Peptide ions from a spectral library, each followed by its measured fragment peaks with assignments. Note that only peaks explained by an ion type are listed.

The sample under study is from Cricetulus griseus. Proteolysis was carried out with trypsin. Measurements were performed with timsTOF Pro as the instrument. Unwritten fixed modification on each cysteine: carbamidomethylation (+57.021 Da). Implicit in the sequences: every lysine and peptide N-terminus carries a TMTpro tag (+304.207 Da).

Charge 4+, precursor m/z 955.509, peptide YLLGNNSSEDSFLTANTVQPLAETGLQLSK
'120.081','0.59' <F immonium>
'211.143','0.09' <internal-PL>
'451.319','0.31' <y1>
'468.274','0.13' <b1>
'538.349','1.00' <y2>
'581.359','0.41' <b2>
'651.432','0.82' <y3>
'694.444','0.65' <b3>
'751.465','0.14' <b4>
'762.464','0.16' <y4-NH3>
'779.491','0.53' <y4>
'865.508','0.24' <b5>
'949.599','0.25' <y6>
'979.550','0.35' <b6>
'1049.568','0.13' <b7-NH3>
'1050.650','0.19' <y7>
'1066.579','0.24' <b7>
'1135.611','0.13' <b8-H2O>
'1153.625','0.08' <b8>
'1380.672','0.15' <b10-NH3>
'1442.857','0.22' <y11-H2O>
'1460.860','0.43' <y11>
'1466.700','0.24' <b11-H2O>
'1484.719','0.26' <b11>
'1613.779','0.19' <b12-H2O>
'1744.862','0.10' <b13>
'1898.947','0.10' <b15-H2O>
'2114.026','0.12' <b17-H2O>
'2213.083','0.10' <b18-H2O>
'2341.162','0.10' <b19-H2O>
Estimated confidence: 0.99